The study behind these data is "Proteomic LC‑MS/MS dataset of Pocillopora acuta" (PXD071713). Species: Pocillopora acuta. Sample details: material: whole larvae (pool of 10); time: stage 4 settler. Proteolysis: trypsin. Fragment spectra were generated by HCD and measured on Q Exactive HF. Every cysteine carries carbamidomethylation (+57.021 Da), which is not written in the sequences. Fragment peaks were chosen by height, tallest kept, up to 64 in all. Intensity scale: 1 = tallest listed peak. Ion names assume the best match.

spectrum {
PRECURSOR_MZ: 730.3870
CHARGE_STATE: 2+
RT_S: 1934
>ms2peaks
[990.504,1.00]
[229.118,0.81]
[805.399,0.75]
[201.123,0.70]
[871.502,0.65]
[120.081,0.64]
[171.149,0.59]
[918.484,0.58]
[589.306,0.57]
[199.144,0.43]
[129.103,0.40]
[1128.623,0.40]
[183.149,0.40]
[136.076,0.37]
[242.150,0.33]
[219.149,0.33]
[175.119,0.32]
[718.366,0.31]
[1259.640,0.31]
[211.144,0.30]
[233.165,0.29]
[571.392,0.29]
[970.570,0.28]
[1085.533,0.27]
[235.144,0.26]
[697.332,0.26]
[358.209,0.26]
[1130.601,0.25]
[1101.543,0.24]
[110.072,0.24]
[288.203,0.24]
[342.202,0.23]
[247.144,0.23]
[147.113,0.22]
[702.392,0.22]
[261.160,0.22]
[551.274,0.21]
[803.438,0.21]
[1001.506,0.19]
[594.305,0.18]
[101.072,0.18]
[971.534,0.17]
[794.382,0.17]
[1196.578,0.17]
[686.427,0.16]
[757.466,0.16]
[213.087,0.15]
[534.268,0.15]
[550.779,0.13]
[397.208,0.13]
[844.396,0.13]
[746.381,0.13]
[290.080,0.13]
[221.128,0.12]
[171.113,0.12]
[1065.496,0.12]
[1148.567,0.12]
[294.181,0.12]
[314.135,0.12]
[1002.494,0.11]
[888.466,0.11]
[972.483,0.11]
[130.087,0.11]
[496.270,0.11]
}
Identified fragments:
147.11  y1 +K
294.18  y2 +F
594.31  y4 +HY
794.38  y6 +AE
990.50  y8 +PV
229.12  b2 +DI
342.20  b3 +I
129.10  y1-H2O
130.09  y1-NH3
1101.54  y9-NH3
550.78  y9-H2O(2+)
551.27  y9-NH3(2+)
1148.57  b10-H2O
201.12  a2
397.21  internal-PVAE
534.27  internal-PVAEH
697.33  internal-PVAEHY
101.07  imm Q
110.07  imm H
120.08  imm F
136.08  imm Y
Match: DIIQPVAEHYFK - 90%
Modified residues: none; Molecular formula: C69H102N16O19; Calculated monoisotopic mass: 1458.7507 Da; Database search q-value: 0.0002; Neutral mass: 1458.759 Da